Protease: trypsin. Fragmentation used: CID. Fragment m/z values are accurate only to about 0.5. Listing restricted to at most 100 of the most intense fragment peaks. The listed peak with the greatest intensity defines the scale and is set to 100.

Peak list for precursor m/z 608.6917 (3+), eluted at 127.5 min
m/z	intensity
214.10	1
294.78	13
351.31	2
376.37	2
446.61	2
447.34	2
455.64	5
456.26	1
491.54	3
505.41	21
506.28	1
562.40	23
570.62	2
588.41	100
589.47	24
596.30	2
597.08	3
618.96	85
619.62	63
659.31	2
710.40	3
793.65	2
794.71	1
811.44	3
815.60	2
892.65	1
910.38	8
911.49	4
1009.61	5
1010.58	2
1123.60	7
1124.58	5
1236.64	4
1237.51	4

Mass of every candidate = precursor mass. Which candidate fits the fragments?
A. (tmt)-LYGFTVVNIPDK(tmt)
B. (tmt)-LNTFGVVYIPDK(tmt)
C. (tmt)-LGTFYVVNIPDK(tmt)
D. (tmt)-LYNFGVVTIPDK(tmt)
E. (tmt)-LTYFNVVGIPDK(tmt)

A, that is, (tmt)-LYGFTVVNIPDK(tmt).

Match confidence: firm, 99%
Labelled peaks:
  588.41 y3
  294.78 y3 2+
  351.31 y4 2+
  710.40 b4
  811.44 b5
  910.38 b6
  455.64 b6 2+
  1009.61 b7
  505.41 b7 2+
  1123.60 b8
  562.40 b8 2+
  1236.64 b9
  618.96 b9 2+
  446.61 b6-H2O 2+
  589.47 y3 iso1
  911.49 b6 iso1
  1010.58 b7 iso1
  1124.58 b8 iso1